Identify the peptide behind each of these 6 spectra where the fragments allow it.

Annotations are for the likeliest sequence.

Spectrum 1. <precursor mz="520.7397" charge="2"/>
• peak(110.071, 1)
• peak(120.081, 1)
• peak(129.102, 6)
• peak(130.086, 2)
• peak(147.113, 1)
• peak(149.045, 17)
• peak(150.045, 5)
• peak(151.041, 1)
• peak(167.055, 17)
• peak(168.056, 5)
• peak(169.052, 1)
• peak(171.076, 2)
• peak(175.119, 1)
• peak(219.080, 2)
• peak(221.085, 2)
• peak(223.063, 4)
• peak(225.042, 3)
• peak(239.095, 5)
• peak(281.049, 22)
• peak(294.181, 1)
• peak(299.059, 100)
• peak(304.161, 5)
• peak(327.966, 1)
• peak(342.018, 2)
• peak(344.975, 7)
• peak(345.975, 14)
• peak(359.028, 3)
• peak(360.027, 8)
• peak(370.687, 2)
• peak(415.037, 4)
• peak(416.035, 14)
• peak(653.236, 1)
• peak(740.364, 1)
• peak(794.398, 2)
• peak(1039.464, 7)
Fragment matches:
* 147.11 = y1 +K
* 294.18 = y2 +F
* 794.40 = y6
* 129.10 = y1-H2O
* 130.09 = y1-NH3
* 219.08 = a2
* 120.08 = Imm-F
Rank 1: DMDKEQFK
Confidence: 0.90
Molecular formula: C44H69N11O16S
Precursor error: +0.4 ppm
Residues whose order the peaks leave open: D1-M2, D3-Q6

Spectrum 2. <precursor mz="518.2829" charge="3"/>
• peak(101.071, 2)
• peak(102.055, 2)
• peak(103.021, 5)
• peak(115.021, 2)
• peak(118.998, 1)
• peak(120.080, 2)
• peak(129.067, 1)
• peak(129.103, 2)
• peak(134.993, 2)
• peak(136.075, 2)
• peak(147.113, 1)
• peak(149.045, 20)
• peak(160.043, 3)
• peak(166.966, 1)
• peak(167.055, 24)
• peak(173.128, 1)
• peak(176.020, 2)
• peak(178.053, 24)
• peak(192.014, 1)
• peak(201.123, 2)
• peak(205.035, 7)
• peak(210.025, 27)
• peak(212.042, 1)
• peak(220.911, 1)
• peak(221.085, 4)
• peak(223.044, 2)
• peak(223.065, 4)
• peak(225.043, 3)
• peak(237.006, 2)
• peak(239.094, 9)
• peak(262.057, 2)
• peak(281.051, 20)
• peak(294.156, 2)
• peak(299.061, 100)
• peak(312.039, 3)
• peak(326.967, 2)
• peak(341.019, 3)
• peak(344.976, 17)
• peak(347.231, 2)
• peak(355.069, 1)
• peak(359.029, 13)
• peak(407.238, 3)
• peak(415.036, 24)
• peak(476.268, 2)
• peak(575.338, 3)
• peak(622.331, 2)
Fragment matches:
* 147.11 = y1 +K
* 347.23 = y3 +SL
* 476.27 = y4 +E
* 575.34 = y5 +V
* 294.16 = b3 +HGV
* 407.24 = b4 +I
* 622.33 = b6 +SQ
* 129.10 = y1-H2O
* 101.07 = Imm-Q
* 102.06 = Imm-E
Rank 1: HGVISQEQVVESLK
Confidence: 0.90
Molecular formula: C67H113N19O23
Precursor error: +0.8 ppm
Residues whose order the peaks leave open: H1-V3, S5-Q6, E7-V9, S12-L13

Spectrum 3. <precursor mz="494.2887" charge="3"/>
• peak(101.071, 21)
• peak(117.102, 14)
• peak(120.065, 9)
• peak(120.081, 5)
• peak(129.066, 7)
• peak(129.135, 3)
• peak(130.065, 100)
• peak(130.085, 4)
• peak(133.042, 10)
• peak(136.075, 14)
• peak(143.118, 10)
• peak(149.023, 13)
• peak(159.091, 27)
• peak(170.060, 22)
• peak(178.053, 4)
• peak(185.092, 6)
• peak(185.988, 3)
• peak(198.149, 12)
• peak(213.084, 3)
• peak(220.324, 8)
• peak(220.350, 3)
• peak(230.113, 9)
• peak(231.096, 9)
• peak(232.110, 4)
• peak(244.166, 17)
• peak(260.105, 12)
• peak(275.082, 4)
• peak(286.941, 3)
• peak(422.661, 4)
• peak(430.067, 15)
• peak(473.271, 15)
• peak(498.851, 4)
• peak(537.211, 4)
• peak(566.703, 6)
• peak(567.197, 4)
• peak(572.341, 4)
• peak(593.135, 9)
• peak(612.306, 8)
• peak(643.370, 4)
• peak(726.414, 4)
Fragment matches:
* 244.17 = y2 +PK
* 473.27 = y5 +AAS
* 572.34 = y6 +V
* 643.37 = y7 +A
* 612.31 = b5
* 130.09 = y1-NH3
* 120.08 = Imm-F
Rank 1: LFDHVIIAVAASPK
Confidence: 0.90
Molecular formula: C70H113N17O18
Precursor error: -0.5 ppm
Residues whose order the peaks leave open: L1-V5, A10-S12, P13-K14

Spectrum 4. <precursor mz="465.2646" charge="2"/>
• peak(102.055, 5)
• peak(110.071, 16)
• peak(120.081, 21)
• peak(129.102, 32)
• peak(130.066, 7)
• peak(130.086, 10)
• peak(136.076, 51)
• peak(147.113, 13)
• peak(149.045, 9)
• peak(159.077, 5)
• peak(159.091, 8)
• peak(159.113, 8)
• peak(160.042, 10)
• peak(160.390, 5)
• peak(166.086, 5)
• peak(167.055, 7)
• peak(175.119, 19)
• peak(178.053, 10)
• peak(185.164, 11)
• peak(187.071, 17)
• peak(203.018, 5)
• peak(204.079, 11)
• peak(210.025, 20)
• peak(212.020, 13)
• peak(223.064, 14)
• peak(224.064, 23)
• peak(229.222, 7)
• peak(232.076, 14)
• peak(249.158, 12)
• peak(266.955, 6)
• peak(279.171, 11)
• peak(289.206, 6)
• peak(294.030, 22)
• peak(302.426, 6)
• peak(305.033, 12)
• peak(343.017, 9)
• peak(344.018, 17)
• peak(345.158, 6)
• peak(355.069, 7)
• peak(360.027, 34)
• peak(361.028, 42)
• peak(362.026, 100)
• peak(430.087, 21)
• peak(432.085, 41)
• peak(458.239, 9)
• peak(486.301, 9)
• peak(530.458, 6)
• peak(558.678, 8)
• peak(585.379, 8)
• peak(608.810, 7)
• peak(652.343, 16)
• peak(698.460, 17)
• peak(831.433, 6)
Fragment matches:
* 175.12 = y1 +R
* 486.30 = y4 +IPT
* 585.38 = y5 +V
* 698.46 = y6 +L
* 232.08 = b2 +C[Carbamidomethyl]A
* 345.16 = b3 +L
* 204.08 = a2
Rank 1: C[Carbamidomethyl]ALVIPTR
Confidence: 0.90
Molecular formula: C40H72N12O11S
Precursor error: -1.9 ppm
Residues whose order the peaks leave open: C1-A2, I5-T7

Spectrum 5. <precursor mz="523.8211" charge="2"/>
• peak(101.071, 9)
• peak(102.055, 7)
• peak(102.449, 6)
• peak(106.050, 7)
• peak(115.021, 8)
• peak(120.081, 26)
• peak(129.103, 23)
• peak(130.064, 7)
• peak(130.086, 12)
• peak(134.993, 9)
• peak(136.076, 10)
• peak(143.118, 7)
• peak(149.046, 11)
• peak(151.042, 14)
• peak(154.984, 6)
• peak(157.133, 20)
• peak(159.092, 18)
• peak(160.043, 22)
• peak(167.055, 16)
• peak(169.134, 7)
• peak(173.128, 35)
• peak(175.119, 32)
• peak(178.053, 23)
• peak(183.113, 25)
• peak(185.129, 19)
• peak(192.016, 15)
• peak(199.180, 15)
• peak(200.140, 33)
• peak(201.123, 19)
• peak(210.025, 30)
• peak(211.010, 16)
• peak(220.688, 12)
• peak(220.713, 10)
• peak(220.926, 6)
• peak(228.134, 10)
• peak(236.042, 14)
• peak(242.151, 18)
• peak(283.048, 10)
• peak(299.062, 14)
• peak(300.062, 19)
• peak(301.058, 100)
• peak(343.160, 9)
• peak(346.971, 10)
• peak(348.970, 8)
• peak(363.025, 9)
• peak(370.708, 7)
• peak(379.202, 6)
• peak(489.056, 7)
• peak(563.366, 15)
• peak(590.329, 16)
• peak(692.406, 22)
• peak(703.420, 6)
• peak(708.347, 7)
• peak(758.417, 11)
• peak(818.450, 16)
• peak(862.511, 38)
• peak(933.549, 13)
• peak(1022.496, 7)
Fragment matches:
* 175.12 = y1 +R
* 563.37 = y4 +LFK
* 692.41 = y5 +E
* 862.51 = y7 +GL
* 933.55 = y8 +A
* 185.13 = b2 +LA
* 242.15 = b3 +G
* 157.13 = a2
* 102.06 = Imm-E
* 120.08 = Imm-F
Rank 1: LAGLELFKR
Confidence: 0.99
Molecular formula: C49H83N13O12
Precursor error: -0.7 ppm
Residues whose order the peaks leave open: L6-K8

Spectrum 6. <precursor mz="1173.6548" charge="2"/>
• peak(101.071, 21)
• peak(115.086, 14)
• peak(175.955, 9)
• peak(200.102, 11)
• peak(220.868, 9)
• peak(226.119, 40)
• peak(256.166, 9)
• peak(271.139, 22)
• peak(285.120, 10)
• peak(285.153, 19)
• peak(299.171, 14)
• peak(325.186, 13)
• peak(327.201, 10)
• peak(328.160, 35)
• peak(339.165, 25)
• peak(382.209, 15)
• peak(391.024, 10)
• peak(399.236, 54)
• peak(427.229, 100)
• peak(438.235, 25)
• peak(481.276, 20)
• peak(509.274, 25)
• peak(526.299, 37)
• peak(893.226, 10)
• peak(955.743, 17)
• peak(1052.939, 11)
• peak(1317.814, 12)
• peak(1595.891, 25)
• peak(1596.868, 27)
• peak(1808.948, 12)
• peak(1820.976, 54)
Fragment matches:
* 1595.89 = y15
* 271.14 = b3 +AAQ
* 328.16 = b4 +G
* 427.23 = b5 +V
* 526.30 = b6 +V
* 509.27 = b6-NH3
* 115.09 = a2
* 399.24 = a5
* 200.10 = internal AQ
* 226.12 = internal PQ
* 256.17 = internal GVV
* 285.15 = internal QGV
* 299.17 = internal LNA
* 325.19 = internal VPQ
* 101.07 = Imm-Q
Rank 1: AAQGVVPQPLNAEQTAGLVELLK
Confidence: 0.60
Other contenders: another sequence or form (0.40)

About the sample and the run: Peptides were produced with trypsin as the protease. Acquisition instrument: Orbitrap Fusion. The peak lists were processed by MaxQuant, which moves fragments of known charge to their 1+ m/z.